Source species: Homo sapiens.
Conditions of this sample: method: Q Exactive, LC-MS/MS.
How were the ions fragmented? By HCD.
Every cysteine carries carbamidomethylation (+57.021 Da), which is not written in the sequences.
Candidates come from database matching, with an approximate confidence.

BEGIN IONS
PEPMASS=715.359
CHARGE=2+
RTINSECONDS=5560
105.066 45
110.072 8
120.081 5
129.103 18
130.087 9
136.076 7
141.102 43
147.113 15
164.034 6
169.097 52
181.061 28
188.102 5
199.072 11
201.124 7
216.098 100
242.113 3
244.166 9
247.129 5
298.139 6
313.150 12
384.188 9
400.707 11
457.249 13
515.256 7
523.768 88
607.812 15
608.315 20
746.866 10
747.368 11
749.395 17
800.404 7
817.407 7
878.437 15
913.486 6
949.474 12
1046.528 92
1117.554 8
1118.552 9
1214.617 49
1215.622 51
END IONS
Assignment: SQPAPAEFRAQLD - firm, 99%
Elemental formula: C62H96N18O21; Explained intensity: 74%; Cleavages seen: 7 of 12; Species: Homo sapiens; Measured neutral mass: 1428.703 Da
Assignments:
247.129,y2
749.395,y6
878.437,y7
949.474,y8
1046.528,y9
523.768,y9++
1117.554,y10
1214.617,y11
607.812,y11++
216.098,b2
313.150,b3
384.188,b4
515.256,y9-NH3++
199.072,b2-NH3
188.102,a2
141.102,int(PA-CO)
169.097,int(PA)
298.139,int(PAE)
120.081,Imm-F
608.315,y11++ isotope
1118.552,y10 isotope
1215.622,y11 isotope